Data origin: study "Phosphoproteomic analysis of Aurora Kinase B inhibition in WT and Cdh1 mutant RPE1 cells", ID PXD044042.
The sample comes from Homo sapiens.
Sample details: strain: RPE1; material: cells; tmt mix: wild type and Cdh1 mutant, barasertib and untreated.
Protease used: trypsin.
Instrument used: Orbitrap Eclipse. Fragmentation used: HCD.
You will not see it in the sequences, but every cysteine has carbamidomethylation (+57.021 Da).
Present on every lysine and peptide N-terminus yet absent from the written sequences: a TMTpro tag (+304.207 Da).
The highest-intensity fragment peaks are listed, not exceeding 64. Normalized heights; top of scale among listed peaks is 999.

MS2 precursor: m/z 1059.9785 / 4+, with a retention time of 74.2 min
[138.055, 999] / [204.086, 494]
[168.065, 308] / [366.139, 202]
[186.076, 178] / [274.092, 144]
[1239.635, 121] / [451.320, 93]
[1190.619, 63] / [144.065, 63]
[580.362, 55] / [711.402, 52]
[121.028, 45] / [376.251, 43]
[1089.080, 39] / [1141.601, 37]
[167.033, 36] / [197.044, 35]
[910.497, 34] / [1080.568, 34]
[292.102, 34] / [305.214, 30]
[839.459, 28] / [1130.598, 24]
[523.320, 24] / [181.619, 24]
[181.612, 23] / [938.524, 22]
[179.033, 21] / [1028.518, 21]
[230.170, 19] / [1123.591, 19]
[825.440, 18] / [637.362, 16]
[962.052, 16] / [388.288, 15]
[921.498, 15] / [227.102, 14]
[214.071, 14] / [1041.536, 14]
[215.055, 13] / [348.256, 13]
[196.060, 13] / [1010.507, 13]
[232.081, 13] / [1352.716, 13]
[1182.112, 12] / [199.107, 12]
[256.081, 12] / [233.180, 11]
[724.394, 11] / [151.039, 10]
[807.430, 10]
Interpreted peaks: 138.055 ox HexNAc fragment, 144.065 ox HexNAc fragment, 168.065 ox HexNAc-2H2O, 186.076 ox HexNAc-H2O, 199.107 int(PT), 204.086 ox HexNAc, 274.092 ox NeuAc-H2O, 292.102 ox NeuAc, 305.214 tag ion, 348.256 a1, 366.139 ox HexHexNAc, 376.251 b1, 451.320 y1, 523.320 b2, 580.362 y2, 637.362 b3, 711.402 y3, 724.394 b4, 807.430 b5-H2O, 825.440 b5, 839.459 y4, 910.497 y5, 921.498 b6-NH3, 938.524 b6, 1041.536 y6, 1089.080 Y0++, 1190.619 Y1++, 1239.635 y8, 1352.716 y9
Interpretation: AFNSTLPTMAQMEK, glycosylated (about 2060 Da of glycan, composition uncertain)
Conf.: 0.90